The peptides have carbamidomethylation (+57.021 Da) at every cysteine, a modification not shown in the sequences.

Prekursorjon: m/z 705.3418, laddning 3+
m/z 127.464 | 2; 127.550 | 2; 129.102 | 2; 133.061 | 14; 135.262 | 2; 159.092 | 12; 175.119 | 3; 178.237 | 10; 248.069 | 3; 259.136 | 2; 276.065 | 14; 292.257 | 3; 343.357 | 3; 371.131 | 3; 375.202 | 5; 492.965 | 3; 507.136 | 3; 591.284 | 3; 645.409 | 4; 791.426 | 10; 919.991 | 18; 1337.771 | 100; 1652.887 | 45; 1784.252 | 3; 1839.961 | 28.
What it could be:
#1 DCWAEDPNIRPDFPIIR (90%)
Modified residues: only the fixed ones
Elemental formula: C94H140N26O28S
Theoretical neutral mass: 2113.0051 Da
Precursor error: -0.7 ppm
Bond coverage: 6 of 16
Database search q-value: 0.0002
Protein match: Guanylate cyclase (LOC113504622, A0A7E5WPZ2)
Location: 810-826
Taxon: Trichoplusia ni
Labelled peaks:
y11: 1337.771
y14: 1652.887
y15(2+): 919.991
b2: 276.065
Imm-W: 159.092
y13(2+): 791.426
y5: 645.409
y1: 175.119
a2: 248.069

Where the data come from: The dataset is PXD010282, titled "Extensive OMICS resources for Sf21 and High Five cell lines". Organisms in this study: Spodoptera frugiperda and Trichoplusia ni. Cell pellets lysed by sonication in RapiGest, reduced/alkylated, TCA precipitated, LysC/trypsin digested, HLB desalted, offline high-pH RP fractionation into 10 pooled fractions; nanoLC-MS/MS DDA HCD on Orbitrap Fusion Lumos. Sample conditions: strain: High Five; material: cells; extract: tryptic peptides, high pH reversed-phase prefractionated; method: MaxQuant Andromeda peak list, HCD FTMS. The enzyme used for digestion was trypsin. The peak lists were processed by MaxQuant, which moves fragments of known charge to their 1+ m/z.